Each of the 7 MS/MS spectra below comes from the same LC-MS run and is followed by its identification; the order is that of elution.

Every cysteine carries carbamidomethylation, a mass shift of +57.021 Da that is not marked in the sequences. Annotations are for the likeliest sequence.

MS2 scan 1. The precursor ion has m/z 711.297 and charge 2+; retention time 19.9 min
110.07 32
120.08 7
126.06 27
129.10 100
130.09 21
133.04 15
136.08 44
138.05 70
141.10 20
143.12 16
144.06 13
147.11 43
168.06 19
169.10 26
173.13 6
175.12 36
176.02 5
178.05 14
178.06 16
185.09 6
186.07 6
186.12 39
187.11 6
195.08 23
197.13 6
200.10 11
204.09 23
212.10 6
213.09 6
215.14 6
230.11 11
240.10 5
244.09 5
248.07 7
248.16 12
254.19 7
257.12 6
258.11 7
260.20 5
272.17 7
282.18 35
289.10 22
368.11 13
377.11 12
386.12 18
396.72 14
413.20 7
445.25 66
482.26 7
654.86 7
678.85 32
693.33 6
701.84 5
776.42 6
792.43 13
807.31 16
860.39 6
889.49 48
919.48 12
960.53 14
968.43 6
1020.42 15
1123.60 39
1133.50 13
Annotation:
* 175.12 = y1 +R
* 807.31 = y6
* 1020.42 = y8 +NV
* 1133.50 = y9 +L
* 289.10 = b2 +CQ
* 133.04 = a1
Interpretation: CQLNVCDNENR - 0.90

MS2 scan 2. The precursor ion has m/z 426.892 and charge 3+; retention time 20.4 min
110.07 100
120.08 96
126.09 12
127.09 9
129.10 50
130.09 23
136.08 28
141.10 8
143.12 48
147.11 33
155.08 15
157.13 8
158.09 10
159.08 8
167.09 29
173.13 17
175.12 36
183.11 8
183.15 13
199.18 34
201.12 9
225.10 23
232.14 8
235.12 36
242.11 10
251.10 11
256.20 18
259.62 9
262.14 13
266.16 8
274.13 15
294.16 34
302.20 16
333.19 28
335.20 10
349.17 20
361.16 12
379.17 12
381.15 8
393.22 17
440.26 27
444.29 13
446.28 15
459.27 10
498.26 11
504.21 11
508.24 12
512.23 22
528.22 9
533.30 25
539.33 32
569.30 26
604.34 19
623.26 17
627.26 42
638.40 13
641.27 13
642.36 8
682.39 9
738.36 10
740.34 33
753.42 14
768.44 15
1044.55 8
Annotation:
* 175.12 = y1 +R
* 539.33 = y5
* 638.40 = y6 +V
* 393.22 = y7++ +M[Oxidation]
* 381.15 = b4
* 641.27 = b6 +LM[Oxidation]
* 740.34 = b7 +V
* 158.09 = y1-NH3
* 498.26 = y9-H2O++
* 623.26 = b6-H2O
* 110.07 = imm. H
Interpretation: HAGDLM[Oxidation]VPLGPR - 0.90

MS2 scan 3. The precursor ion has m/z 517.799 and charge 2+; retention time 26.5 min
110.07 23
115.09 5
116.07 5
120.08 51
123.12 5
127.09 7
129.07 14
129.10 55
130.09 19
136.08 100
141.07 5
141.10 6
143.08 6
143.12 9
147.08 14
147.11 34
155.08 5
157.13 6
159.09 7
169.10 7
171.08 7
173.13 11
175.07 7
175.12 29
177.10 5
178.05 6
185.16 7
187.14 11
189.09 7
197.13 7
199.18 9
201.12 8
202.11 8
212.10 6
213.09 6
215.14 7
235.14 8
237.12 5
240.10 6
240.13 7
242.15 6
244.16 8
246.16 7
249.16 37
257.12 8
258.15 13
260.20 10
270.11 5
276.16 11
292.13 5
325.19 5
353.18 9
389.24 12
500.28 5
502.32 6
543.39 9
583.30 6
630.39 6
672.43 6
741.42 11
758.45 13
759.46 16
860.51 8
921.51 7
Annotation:
* 147.11 = y1 +K
* 276.16 = y2 +E
* 389.24 = y3 +I
* 502.32 = y4 +I
* 630.39 = y5 +Q
* 758.45 = y6 +Q
* 921.51 = y7 +Y
* 129.10 = y1-H2O
* 130.09 = y1-NH3
* 258.15 = y2-H2O
* 741.42 = b6-H2O
* 249.16 = a2
* 136.08 = imm. Y
Interpretation: LYQQIIEK - 0.99

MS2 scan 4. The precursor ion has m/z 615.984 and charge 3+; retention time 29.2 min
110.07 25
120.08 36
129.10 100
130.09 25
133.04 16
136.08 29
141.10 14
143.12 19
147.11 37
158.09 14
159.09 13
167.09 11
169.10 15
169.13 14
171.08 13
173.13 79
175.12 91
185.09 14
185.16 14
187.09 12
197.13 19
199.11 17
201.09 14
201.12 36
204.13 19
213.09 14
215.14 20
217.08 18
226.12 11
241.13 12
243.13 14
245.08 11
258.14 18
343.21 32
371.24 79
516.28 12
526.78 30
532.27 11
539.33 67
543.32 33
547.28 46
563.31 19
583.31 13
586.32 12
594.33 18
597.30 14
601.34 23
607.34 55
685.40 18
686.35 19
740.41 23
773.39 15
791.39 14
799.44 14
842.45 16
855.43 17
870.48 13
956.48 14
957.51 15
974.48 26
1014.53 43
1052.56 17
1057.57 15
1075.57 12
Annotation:
* 175.12 = y1 +R
* 343.21 = y3 +PA
* 539.33 = y5 +PV
* 740.41 = y8 +GGS
* 855.43 = y9 +D
* 956.48 = y10 +T
* 791.39 = b7
* 158.09 = y1-NH3
* 199.11 = b2-NH3
* 686.35 = b6-H2O
* 773.39 = b7-H2O
* 974.48 = b9-NH3
Interpretation: KSM[Oxidation]EVLSVTDGGSPVPAR - 0.90

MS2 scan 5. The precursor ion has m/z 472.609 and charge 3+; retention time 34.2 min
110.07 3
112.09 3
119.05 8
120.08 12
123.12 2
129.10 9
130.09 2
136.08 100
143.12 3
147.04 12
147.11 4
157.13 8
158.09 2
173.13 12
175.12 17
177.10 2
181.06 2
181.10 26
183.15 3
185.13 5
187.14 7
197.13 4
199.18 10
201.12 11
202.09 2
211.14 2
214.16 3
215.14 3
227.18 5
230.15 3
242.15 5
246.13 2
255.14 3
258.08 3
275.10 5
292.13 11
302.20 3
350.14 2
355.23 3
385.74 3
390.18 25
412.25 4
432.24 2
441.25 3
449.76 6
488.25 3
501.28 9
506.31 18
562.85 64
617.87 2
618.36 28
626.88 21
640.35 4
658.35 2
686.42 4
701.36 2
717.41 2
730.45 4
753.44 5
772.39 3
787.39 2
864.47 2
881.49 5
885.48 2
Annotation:
* 175.12 = y1 +R
* 501.28 = y4 +PTQ
* 385.74 = y6++ +LR
* 449.76 = y7++ +Q
* 506.31 = y8++ +L
* 562.85 = y9++ +L
* 626.88 = y10++ +Q
* 292.13 = b2 +YQ
* 158.09 = y1-NH3
* 640.35 = y5-NH3
* 753.44 = y6-NH3
* 881.49 = y7-NH3
* 441.25 = y7-NH3++
* 617.87 = y10-H2O++
* 618.36 = y10-NH3++
* 275.10 = b2-NH3
* 199.18 = internal LL-CO
* 214.16 = internal QL-CO
* 227.18 = internal LL
* 242.15 = internal QL
* 355.23 = internal QLL
* 112.09 = imm. R-NH3
* 136.08 = imm. Y
Interpretation: YQLLQLRPTQR - 0.99

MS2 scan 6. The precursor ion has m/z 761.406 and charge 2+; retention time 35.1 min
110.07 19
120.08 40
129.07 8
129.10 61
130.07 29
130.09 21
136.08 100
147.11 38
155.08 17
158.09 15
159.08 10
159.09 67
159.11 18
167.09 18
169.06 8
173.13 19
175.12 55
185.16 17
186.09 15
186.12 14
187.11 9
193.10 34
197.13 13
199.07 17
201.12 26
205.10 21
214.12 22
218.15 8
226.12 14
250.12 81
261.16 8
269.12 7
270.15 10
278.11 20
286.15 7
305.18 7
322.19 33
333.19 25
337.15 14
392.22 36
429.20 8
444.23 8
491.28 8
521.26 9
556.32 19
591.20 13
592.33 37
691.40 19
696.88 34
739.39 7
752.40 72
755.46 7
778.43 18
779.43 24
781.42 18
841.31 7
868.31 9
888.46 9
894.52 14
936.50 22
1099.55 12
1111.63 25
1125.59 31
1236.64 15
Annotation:
* 175.12 = y1 +R
* 333.19 = y3 +GT
* 521.26 = y5 +TS
* 781.42 = y7 +FL
* 1236.64 = y11
* 696.88 = y12++ +R
* 286.15 = b2 +ER
* 888.46 = b7
* 158.09 = y1-NH3
* 269.12 = b2-NH3
* 752.40 = p-H2O++
* 120.08 = imm. F
Interpretation: ERENVLFLTSGTR - 0.99

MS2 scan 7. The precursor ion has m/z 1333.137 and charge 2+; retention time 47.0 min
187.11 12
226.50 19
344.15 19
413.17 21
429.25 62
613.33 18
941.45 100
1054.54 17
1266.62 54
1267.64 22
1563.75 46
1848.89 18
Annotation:
* 429.25 = y4
* 613.33 = y6 +PS
* 941.45 = y9 +PAC
* 1054.54 = y10 +I
* 1266.62 = y12 +PD
* 1563.75 = y15 +PEA
* 1848.89 = y18 +PST
* 187.11 = internal SV
* 344.15 = internal VDE
* 413.17 = internal EAPD
Interpretation: LSVDEVSSPSTPEAPDIPACPSPGQK - 0.90

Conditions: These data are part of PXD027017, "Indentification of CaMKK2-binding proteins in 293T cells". The sample analysed here came from Homo sapiens. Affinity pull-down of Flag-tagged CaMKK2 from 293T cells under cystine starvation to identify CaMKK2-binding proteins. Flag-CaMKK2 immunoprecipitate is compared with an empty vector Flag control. Sample conditions: strain: HEK293T; material: cells; genotype: Flag empty vector; treatment: pull-down control (Flag empty vector); extract: anti-Flag immunoprecipitate. Protease used: trypsin. Acquisition: HCD on Q Exactive.